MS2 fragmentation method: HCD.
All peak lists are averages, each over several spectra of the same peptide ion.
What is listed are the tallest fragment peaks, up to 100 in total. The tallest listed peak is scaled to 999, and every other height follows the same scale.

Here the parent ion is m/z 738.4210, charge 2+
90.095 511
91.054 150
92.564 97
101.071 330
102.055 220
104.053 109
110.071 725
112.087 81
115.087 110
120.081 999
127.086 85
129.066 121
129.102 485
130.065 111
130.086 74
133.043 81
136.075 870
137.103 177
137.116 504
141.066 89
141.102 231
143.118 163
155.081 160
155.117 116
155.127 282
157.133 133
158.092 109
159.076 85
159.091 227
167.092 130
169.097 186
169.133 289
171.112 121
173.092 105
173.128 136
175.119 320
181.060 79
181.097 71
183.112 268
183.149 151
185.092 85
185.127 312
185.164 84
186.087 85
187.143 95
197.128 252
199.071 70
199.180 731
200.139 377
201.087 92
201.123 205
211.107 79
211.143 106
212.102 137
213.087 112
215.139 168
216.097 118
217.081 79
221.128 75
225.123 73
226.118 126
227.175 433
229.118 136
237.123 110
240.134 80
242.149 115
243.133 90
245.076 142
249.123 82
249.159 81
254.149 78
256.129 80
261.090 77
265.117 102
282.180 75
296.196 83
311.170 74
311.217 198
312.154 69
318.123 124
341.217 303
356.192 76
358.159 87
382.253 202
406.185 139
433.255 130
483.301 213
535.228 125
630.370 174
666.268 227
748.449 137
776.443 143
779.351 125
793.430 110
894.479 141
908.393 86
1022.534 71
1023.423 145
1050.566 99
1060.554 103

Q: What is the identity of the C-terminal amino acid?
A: Lysine [K].

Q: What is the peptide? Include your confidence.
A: LLNLQTYFTAGVK[+8.0142] (high)

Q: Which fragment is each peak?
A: F immonium 120.081, Y immonium 136.075, a2 199.180, y1-18 137.116, b2 227.175, Q immonium 101.071, b3 341.217, y1 155.127, y5 483.301, y4 382.253, y3 311.217, y6 630.370, y8 894.479, y7 793.430, int NLQ 356.192, y9 1022.534

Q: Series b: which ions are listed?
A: b2 and b3.

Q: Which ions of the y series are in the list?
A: y1, y3, y4, y5, y6, y7, y8 and y9.